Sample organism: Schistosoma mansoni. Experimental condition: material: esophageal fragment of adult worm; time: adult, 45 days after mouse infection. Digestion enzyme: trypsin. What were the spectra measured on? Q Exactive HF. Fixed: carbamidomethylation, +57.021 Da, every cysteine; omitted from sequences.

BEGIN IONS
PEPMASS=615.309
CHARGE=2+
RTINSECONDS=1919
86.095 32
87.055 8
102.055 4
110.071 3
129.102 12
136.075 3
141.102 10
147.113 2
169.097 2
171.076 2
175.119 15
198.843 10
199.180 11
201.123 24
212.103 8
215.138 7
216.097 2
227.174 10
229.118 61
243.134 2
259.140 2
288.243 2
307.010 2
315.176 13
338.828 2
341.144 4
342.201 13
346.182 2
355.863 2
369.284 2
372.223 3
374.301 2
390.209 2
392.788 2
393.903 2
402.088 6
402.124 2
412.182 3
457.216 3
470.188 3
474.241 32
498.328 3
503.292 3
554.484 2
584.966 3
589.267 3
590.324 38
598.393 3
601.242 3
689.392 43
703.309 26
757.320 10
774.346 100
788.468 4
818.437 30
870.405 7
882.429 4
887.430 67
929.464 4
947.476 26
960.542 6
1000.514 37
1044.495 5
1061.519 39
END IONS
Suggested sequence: APNEEVSLTNR
Estimated confidence: very strong, 99%
PTMs: none
Formula: C50H84N16O20
Order taken from the database: A1-P2, T9-N10
Marked peaks: 86.095 -> Imm-L/I; 87.055 -> Imm-N; 102.055 -> Imm-E; 141.102 -> a2; 169.097 -> b2; 175.119 -> y1; 341.144 -> int. PNE; 390.209 -> y3; 412.182 -> b4; 470.188 -> int. PNEE; 474.241 -> y8^2; 503.292 -> y4; 590.324 -> y5; 689.392 -> y6; 818.437 -> y7; 929.464 -> y8-H2O; 947.476 -> y8; 1044.495 -> y9-NH3; 1061.519 -> y9
Probably mixed in: VEIIANDQGNR/2 at m/z 614.82, with 229.118 -> b2; 342.201 -> b3; 346.182 -> y3; 589.267 -> y5; 703.309 -> y6; 774.346 -> y7; 887.430 -> y8; 1000.514 -> y9